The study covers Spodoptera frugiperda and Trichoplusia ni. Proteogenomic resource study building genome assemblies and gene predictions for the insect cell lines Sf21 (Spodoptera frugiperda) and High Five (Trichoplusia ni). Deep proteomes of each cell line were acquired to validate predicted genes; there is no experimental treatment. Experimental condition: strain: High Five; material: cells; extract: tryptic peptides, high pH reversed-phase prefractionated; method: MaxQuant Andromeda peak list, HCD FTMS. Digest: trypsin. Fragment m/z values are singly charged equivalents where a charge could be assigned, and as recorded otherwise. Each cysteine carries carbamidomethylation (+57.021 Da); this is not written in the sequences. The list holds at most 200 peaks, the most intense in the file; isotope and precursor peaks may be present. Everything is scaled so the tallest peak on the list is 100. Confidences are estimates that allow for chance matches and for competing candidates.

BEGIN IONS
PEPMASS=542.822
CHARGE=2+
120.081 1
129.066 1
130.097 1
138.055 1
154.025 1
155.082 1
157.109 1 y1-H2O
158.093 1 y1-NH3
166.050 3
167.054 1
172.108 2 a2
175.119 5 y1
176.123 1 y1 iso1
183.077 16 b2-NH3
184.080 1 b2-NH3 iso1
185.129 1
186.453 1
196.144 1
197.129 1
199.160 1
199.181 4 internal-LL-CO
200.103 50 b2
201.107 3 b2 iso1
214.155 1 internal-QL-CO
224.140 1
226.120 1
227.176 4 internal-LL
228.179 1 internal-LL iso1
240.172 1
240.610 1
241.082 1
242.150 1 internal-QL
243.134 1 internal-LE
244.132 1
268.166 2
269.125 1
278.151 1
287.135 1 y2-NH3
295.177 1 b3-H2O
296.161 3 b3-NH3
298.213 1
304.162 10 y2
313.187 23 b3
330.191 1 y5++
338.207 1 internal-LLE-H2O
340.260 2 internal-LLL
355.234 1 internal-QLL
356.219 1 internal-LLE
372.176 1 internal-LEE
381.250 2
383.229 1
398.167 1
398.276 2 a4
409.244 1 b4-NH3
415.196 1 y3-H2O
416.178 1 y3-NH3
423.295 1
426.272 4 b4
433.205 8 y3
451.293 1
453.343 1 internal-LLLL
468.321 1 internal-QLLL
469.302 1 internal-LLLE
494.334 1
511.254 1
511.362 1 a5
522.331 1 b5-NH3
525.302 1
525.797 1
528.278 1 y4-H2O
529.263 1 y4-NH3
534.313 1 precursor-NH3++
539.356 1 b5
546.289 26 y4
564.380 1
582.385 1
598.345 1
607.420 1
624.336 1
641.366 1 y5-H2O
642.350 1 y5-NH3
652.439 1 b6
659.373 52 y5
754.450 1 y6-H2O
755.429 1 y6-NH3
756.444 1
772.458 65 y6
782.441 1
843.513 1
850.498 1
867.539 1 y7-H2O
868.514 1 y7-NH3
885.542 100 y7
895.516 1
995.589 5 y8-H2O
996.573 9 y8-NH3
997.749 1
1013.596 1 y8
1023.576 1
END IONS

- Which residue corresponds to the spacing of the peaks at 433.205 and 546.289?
  Spacing 113.084 -> leucine or isoleucine (L/I), residue mass 113.084.

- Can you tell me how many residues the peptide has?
  The peptide has 9 residues.

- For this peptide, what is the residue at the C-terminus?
  R, that is, arginine.

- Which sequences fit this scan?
  AQLLLLEER, probability 0.99

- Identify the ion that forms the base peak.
  m/z 885.542 = y7; the last 7 residues (LLLLEER), charge 1+.

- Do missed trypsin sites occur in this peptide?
  Zero.

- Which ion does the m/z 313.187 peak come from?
  m/z 313.187 is b3: the first 3 residues (AQL), charge 1+.

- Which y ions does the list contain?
  y1, y2, y3, y4, y5, y6, y7 and y8.